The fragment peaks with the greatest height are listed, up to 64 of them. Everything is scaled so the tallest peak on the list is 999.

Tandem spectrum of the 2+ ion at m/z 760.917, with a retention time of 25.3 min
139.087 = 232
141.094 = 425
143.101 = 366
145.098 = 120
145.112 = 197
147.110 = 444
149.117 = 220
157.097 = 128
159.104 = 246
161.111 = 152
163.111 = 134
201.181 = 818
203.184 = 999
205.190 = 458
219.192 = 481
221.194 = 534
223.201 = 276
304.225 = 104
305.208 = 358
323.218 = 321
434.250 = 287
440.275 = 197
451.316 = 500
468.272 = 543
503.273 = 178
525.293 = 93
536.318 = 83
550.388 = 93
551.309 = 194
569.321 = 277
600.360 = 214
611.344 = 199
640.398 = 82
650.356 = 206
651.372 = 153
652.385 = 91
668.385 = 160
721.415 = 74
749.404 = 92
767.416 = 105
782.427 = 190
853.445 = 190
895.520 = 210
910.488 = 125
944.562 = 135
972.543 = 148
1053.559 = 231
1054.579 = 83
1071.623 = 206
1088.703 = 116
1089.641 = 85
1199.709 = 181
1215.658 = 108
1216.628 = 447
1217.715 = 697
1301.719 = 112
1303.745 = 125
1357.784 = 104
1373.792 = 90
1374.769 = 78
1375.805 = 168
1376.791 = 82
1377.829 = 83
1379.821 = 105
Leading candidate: (itraq8)-YTVNQC(cam)K(itraq8) (prob. 99%)
Mods: an iTRAQ 8-plex tag on the N-terminus, carbamidomethylation on C6 and an iTRAQ 8-plex tag on K7
Chemical formula: C52[13C]14H109N17[15N]2O19S
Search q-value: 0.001
Neutral mass: 1519.819 Da
Residues the ladder does not order: none
Fragment matches: a1 at 440.275; y1 at 451.316; b1 at 468.272; b2-H2O at 551.309; b2 at 569.321; y2 at 611.344; a3 at 640.398; b3 at 668.385; b4 at 782.427; y4 at 853.445; b5 at 910.488; y6 at 1053.559

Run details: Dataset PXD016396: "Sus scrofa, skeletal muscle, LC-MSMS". Sample from Sus scrofa domesticus. Sample details: run type: fraction series; strain: Duroc x Landrace x Large White crossbred; material: longissimus dorsi skeletal muscle; multiplexed diets: control (1.31% lysine), lysine deficiency (0.83% lysine), lysine rescue, pooled reference; fraction: 12. The digest was prepared with trypsin. How were the spectra acquired? On Orbitrap Fusion, using HCD.